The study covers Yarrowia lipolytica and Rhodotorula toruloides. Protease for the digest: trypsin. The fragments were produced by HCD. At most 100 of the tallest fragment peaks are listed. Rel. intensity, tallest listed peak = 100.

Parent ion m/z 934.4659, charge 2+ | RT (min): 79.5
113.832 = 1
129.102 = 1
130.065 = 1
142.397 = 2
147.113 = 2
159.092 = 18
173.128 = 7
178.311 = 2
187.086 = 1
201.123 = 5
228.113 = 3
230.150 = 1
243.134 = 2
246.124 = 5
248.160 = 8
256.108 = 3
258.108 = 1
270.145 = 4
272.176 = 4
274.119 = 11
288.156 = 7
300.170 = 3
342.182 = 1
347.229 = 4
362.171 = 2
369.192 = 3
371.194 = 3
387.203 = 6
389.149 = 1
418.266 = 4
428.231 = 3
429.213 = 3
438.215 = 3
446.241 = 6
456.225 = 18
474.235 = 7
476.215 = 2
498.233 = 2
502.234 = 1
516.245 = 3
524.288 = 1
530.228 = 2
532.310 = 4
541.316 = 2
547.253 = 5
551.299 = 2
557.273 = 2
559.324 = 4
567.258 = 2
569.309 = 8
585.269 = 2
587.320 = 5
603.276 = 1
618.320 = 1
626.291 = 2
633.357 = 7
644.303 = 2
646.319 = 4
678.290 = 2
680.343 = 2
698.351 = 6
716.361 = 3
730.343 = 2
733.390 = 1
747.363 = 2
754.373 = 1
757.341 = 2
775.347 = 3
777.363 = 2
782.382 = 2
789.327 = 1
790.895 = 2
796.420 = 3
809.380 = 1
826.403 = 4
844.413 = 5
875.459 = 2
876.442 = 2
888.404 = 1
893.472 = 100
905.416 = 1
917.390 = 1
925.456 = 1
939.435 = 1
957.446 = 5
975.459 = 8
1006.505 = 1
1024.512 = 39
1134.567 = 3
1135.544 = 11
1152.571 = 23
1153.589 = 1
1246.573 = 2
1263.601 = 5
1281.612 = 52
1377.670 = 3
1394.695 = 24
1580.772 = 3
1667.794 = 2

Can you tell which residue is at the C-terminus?
K, that is, lysine.

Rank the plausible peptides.
SLSWLEQMPYTNAVTK
Confidence in the match: high
Alternatives: none

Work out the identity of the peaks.
129.102 = y1-H2O, 147.113 = y1, 159.092 = immonium W, 173.128 = a2, 201.123 = b2, 230.150 = y2-H2O, 243.134 = int LE, 246.124 = int SW-CO, 248.160 = y2, 256.108 = int SW-H2O, 258.108 = int EQ, 270.145 = b3-H2O, 272.176 = int WL-CO, 274.119 = int SW, 288.156 = b3, 300.170 = int WL, 347.229 = y3, 362.171 = int PYT, 369.192 = int LSW-H2O, 371.194 = int LEQ, 387.203 = int LSW, 389.149 = int EQM, 418.266 = y4, 429.213 = int WLE, 446.241 = a4, 456.225 = b4-H2O, 474.235 = b4, 476.215 = int PYTN, 502.234 = int LEQM, 516.245 = int SWLE, 532.310 = y5, 547.253 = int PYTNA, 557.273 = int WLEQ, 559.324 = a5, 569.309 = b5-H2O, 587.320 = b5, 633.357 = y6, 646.319 = int PYTNAV, 698.351 = b6-H2O, 716.361 = b6, 782.382 = y13-NH3²⁺, 790.895 = y13²⁺, 796.420 = y7, 826.403 = b7-H2O, 844.413 = b7, 875.459 = y8-H2O, 876.442 = y8-NH3, 893.472 = y8, 925.456 = p-H2O²⁺, 957.446 = b8-H2O, 975.459 = b8, 1006.505 = y9-H2O, 1024.512 = y9, 1134.567 = y10-H2O, 1135.544 = y10-NH3, 1152.571 = y10, 1263.601 = y11-H2O, 1281.612 = y11, 1377.670 = y12-NH3, 1394.695 = y12, 1580.772 = y13

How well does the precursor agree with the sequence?
The expected m/z is 934.4666, making the error -0.7 ppm.

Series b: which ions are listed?
b2, b3, b4, b5, b6, b7 and b8.

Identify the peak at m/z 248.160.
mz=248.160; ion=y2; description=the last 2 residues (TK), charge 1+

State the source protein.
sterol 22-desaturase (Rt10032_c07g3087, A0A511KFB2, Rhodotorula toruloides), residues 357 to 372 (other genes whose proteins hold it: 2).